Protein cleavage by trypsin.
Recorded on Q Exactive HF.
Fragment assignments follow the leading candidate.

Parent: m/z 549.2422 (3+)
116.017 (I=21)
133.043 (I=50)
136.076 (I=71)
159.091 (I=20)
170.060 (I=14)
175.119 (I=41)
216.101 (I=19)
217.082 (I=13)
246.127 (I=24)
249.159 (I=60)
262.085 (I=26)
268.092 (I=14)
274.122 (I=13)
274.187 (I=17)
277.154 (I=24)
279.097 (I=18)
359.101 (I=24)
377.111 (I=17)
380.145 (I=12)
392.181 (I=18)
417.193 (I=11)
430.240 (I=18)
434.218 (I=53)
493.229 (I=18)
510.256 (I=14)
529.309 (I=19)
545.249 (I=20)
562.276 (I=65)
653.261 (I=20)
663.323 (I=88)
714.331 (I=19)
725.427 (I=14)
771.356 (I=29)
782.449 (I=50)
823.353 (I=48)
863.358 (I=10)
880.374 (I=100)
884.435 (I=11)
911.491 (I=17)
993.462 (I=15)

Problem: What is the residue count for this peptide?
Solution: Its length is 13 residues.

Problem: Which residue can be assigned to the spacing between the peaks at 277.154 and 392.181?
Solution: Peak-to-peak difference 115.027; matches aspartate (D), residue mass 115.027.

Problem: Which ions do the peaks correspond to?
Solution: y1 +R at 175.119 | y2 +V at 274.187 | y3 +C(+57.02) at 434.218 | y4 +Q at 562.276 | y5 +T at 663.323 | y7 +GC(+57.02) at 880.374 | y8 +I at 993.462 | b2 +IY at 277.154 | b3 +D at 392.181 | b4 +T at 493.229 | b5 +C(+57.02) at 653.261 | y3-NH3 at 417.193 | y4-NH3 at 545.249 | a2 at 249.159 | prec 2+ at 823.353 | int DT at 217.082 | int C(+57.02)I-CO at 246.127 | int TC(+57.02) at 262.085 | int C(+57.02)I at 274.122 | int YD at 279.097 | int DTC(+57.02)-H2O at 359.101 | int DTC(+57.02) at 377.111 | int YDT at 380.145 | imm(C(cam)) at 133.043 | imm(Y) at 136.076

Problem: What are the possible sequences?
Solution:
  IYDTC(+57.02)IGC(+57.02)TQC(+57.02)VR | 0.99
Likely also present: WEGPVVAPSR [z=2] - y4 at 430.240 | y5 at 529.309 | y7 at 725.427 | y8 at 782.449 | y9 at 911.491